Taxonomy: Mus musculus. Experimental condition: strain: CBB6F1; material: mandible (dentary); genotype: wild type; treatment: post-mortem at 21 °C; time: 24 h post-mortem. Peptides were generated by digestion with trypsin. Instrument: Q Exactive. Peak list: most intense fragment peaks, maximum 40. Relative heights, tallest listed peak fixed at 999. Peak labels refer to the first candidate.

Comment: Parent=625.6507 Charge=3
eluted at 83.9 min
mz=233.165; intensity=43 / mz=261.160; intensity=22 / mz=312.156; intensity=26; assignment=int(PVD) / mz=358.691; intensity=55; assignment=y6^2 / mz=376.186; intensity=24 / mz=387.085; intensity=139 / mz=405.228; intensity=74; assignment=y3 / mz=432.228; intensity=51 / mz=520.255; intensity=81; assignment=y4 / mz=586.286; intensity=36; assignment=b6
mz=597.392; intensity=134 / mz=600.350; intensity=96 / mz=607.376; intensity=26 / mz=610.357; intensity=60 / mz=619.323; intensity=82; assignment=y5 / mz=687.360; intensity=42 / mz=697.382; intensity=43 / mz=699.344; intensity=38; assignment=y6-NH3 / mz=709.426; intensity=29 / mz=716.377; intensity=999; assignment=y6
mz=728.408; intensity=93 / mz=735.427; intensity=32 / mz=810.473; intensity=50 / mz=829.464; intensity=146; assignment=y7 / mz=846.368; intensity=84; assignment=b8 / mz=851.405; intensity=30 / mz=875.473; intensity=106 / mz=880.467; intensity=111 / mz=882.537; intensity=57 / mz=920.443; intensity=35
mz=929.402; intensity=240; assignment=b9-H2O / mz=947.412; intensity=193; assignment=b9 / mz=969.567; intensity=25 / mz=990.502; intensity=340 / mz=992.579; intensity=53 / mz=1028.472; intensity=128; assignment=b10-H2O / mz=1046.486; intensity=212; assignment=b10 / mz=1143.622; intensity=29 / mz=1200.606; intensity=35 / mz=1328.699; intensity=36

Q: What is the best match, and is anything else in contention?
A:
1. AKGAEEMETVIPVDVMR: 99%

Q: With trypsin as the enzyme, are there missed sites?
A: 1, on the C-terminal side of K2.